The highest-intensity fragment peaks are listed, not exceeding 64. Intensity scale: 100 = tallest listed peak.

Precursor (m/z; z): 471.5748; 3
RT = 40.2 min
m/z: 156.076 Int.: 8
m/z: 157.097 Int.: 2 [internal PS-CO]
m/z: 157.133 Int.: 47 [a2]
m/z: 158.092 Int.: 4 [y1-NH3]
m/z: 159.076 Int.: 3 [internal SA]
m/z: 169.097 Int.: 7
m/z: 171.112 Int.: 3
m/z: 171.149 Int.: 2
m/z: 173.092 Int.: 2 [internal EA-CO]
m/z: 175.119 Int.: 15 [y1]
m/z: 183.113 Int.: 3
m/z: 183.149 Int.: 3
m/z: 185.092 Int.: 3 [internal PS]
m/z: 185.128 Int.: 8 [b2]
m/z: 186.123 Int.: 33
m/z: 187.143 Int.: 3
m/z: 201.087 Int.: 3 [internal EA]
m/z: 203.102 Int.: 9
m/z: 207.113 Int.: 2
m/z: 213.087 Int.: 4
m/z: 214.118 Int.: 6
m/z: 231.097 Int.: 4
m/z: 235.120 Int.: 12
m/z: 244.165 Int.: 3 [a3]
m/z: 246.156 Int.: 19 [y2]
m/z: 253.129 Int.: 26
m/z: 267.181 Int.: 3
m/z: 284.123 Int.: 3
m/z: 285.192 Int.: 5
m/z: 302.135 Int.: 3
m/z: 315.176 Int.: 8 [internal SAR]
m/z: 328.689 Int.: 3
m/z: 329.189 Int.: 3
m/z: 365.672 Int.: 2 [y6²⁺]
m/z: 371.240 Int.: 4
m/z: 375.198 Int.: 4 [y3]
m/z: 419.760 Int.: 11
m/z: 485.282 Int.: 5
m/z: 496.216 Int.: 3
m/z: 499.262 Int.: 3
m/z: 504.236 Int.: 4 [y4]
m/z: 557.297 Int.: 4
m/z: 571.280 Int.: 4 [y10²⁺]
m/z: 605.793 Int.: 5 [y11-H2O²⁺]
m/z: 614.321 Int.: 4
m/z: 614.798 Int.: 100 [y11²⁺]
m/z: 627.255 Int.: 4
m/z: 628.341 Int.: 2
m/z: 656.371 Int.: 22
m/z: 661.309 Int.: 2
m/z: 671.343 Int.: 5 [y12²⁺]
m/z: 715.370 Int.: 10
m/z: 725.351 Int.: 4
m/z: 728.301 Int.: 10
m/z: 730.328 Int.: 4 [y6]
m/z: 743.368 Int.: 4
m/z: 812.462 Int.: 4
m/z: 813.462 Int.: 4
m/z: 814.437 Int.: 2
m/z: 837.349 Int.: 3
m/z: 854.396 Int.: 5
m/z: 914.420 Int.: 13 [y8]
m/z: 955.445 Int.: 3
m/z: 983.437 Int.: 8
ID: AISARPSPEEEAR
Estimated probability: 99%
Other possibilities: none
Formula: C58H97N19O22; Calculated monoisotopic mass: 1411.7056 Da; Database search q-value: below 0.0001; Protein: tRNA dimethylallyltransferase (miaA, Q5LSV5); Residues: 55-67; Observed mass: 1411.703 Da; Stretches of unproven order: A4-R5, P6-S7, P8-E9

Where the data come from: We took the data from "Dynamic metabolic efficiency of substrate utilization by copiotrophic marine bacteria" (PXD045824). Species listed for the study: Alteromonas macleodii and Ruegeria pomeroyi DSS-3. Sample conditions: strain: DSS-3; material: cells; medium: acetate. Proteins were digested with trypsin. For these measurements the instrument was Orbitrap Fusion.